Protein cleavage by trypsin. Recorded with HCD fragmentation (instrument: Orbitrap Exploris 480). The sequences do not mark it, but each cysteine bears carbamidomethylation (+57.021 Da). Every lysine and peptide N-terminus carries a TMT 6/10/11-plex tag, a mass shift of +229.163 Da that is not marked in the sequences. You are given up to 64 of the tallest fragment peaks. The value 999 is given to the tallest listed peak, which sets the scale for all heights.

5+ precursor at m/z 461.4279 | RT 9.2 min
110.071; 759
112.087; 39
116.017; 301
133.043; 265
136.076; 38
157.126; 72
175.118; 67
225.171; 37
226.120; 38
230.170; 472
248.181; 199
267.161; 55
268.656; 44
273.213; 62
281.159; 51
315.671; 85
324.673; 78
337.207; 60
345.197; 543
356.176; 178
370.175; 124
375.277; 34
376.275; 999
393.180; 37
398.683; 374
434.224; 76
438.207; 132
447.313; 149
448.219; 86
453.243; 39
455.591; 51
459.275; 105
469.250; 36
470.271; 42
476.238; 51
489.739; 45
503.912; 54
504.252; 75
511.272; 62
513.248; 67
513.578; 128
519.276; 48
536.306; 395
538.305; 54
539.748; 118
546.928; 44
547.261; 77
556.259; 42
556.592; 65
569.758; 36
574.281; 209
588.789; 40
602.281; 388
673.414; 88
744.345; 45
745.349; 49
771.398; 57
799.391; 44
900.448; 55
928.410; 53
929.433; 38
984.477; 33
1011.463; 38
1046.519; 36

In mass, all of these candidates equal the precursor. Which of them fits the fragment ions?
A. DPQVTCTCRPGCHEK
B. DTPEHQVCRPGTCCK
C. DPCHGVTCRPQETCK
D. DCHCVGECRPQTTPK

Pick C, DPCHGVTCRPQETCK.

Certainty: 99%
Peak assignments: [(376.275, "y1"), (536.306, "y2"), (268.656, "y2++"), (345.197, "b1"), (602.281, "b3"), (370.175, "b4++"), (398.683, "b5++"), (448.219, "b6++"), (438.207, "b9+++"), (513.248, "b11+++"), (556.259, "b12+++"), (519.276, "y2-NH3"), (489.739, "b7-H2O++"), (569.758, "b8-H2O++"), (574.281, "a3"), (226.120, "int(PQ)"), (110.071, "imm(H)"), (112.087, "imm(R-NH3)"), (133.043, "imm(C(cam))"), (230.170, "tag ion"), (556.592, "b12+++ iso1")]